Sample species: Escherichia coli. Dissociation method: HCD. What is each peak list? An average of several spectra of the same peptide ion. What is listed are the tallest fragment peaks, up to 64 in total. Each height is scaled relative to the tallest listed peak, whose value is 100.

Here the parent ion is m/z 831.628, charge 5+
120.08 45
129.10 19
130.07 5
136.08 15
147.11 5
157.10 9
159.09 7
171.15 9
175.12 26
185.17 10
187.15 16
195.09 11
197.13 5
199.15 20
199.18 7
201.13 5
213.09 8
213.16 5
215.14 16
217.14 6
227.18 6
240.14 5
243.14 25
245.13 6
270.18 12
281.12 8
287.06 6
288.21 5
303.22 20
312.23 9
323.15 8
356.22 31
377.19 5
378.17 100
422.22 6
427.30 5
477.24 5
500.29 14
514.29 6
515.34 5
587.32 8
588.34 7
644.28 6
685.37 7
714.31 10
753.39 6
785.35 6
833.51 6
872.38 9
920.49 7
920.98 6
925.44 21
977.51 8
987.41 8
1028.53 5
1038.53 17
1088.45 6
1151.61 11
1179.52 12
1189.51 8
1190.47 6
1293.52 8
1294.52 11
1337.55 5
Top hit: GHQVVASSSLVPHNDPTLLFTNAGMN[Deamidated]QFKDVFLGLDKR, probability 0.25 or GHQVVASSSLVPHN[Deamidated]DPTLLFTNAGMNQFKDVFLGLDKR, probability 0.20 or GHQVVASSSLVPHNDPTLLFTN[Deamidated]AGMNQFKDVFLGLDKR, probability 0.15
The site of the modification is ambiguous.
Assignments for the first candidate: 120.08 Imm-F; 175.12 y1; 195.09 b2; 270.18 int. VVA; 303.22 y2; 323.15 b3; 422.22 b4; 514.29 y4-17; 920.49 b18^2+; 920.98 b18^2+ iso1; 977.51 y17^2+